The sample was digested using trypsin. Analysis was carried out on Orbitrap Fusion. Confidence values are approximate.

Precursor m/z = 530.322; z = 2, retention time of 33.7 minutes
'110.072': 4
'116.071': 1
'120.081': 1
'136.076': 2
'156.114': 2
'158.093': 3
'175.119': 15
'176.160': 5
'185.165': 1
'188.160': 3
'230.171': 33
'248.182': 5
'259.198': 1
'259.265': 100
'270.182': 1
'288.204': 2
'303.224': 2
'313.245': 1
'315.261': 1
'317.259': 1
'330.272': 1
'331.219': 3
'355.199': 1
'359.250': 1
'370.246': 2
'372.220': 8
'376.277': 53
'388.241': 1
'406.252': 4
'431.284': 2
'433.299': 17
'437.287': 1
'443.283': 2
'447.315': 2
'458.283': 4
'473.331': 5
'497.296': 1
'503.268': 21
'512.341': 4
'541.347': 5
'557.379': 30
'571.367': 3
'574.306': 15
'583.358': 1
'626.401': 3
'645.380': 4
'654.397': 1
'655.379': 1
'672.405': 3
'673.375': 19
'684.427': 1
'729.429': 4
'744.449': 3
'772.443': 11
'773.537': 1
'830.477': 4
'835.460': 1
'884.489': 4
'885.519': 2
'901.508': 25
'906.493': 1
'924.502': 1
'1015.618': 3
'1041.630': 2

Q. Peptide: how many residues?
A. 8 residues long.

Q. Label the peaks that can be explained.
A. y1-NH3 at 158.09; y1 at 175.12; cleaved tag at 230.17; int AVV at 270.18; y2 at 288.20; a1 at 303.22; b1 at 331.22; y3-NH3 at 370.25; b2 at 388.24; b3 at 503.27; y5 at 557.38; b4 at 574.31; a5 at 645.38; y6-NH3 at 655.38; y6 at 672.41; b5 at 673.38; y7 at 729.43; a6 at 744.45; b6 at 772.44; b7 at 885.52

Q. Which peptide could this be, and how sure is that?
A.
- (+229.16)-TGN(+0.98)AVVLR, probability 99%

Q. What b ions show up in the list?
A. b1, b2, b3, b4, b5, b6 and b7.

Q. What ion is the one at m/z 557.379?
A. The annotation at m/z 557.379 is y5, which stands for the last 5 residues (AVVLR), charge 1+.

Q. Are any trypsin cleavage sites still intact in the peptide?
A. No site was missed.

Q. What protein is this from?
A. Gamma-glutamyl phosphate reductase (proA, P39821), residues 138 to 145.